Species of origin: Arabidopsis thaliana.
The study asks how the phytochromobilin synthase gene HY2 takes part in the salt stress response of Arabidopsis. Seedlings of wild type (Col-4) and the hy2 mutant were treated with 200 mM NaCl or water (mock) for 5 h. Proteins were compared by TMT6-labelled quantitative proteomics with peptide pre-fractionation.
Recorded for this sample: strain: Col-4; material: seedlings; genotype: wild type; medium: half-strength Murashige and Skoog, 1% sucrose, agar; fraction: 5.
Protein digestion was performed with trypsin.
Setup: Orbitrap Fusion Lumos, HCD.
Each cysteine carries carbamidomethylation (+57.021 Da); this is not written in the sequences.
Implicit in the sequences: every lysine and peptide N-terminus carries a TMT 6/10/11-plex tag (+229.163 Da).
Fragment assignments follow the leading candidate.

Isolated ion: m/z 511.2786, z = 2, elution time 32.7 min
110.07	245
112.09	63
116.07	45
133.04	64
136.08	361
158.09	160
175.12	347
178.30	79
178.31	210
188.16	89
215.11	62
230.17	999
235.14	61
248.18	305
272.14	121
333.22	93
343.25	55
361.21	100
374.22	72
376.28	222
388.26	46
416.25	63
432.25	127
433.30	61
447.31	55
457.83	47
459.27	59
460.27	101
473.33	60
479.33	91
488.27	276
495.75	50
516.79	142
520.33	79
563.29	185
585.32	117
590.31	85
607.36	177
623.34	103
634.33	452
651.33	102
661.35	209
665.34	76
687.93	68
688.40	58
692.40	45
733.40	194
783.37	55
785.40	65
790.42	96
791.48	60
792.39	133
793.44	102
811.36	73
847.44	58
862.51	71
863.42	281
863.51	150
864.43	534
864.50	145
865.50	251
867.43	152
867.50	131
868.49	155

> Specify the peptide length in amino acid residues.
The peptide has 8 residues.

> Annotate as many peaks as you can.
230.17: tag ion; 634.33: b4; 175.12: y1; 661.35: y7; 733.40: b5; 563.29: b3; 158.09: y1-NH3; 432.25: b2; 272.14: y3-NH3; 361.21: b1; 790.42: b6; 333.22: a1; 590.31: y6; 112.09: immonium R-NH3; 215.11: y2-NH3; 459.27: y5; 847.44: b7

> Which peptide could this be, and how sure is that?
MAMAVGGR, 99%

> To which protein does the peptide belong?
Heat shock protein 90-5, chloroplastic (HSP90-5, Q9SIF2), residues 733 to 740; number of other genes with the same peptide: 1.

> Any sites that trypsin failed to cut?
It has none.